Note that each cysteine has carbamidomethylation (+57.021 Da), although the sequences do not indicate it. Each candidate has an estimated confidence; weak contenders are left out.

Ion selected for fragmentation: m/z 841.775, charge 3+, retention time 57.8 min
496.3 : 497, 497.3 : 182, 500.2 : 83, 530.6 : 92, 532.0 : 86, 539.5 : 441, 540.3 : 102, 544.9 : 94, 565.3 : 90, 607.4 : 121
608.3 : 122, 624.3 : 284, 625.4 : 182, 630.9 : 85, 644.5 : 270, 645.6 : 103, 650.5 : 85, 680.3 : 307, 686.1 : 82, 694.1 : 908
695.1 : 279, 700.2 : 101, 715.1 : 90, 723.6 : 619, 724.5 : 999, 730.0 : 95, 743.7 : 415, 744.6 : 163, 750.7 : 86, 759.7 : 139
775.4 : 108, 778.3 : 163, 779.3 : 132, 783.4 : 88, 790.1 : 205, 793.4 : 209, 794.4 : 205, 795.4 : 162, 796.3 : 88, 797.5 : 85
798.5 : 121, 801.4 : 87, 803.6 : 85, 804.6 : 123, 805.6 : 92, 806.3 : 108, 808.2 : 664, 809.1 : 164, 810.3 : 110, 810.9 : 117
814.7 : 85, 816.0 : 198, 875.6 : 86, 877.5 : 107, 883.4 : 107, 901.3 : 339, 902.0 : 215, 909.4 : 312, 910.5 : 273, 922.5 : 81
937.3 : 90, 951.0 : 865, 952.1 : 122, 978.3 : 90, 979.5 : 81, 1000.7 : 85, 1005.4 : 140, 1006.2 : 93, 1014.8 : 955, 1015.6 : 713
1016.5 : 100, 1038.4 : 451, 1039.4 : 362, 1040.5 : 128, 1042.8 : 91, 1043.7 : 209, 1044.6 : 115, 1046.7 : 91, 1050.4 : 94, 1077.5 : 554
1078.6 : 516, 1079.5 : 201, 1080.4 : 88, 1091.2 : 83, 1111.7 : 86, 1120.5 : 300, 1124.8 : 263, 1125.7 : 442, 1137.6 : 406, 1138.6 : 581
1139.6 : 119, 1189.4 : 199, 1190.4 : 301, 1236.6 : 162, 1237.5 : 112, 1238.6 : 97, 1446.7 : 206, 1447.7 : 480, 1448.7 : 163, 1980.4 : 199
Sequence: GHKIENVAEVPLVVEDAVQGYEK (99%)
Modified residues: none; Molecular formula: C112H179N29O37; Calculated monoisotopic mass: 2522.3017 Da; Intensity explained: 43%; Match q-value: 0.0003; Protein match: 60S ribosomal protein L4 (TCDM_04279, V5BH60); Organism: Trypanosoma cruzi; Order not shown by the fragments: G1-E5, N6-V7, A8-E9, P11-L12, D16-A17, G20-Y21
Interpreted peaks: [(496.3, "y4"), (497.3, "y4 isotope"), (539.5, "b10²⁺"), (565.3, "b5"), (624.3, "y5"), (644.5, "b12²⁺"), (694.1, "b13²⁺"), (723.6, "y13²⁺ or y6"), (743.7, "b14²⁺"), (778.3, "b7"), (808.2, "b15²⁺"), (901.3, "b17²⁺"), (909.4, "y8"), (951.0, "b18²⁺"), (978.3, "b9"), (1014.8, "b19²⁺"), (1038.4, "y9"), (1039.4, "y9 isotope"), (1077.5, "b10"), (1124.8, "b21²⁺"), (1137.6, "y10"), (1189.4, "b22²⁺"), (1236.6, "y11"), (1237.5, "y11 isotope"), (1446.7, "y13")]

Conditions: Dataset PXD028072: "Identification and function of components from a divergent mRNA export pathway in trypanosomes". The sample was sourced from Trypanosoma cruzi Dm28c. Recorded for this sample: strain: Dm28c; treatment: pull-down bait TcSub2. The proteins underwent trypsin digestion. The measurements were made on LTQ Orbitrap XL ETD. Fragments were measured at unit resolution, so match them within 0.5 m/z.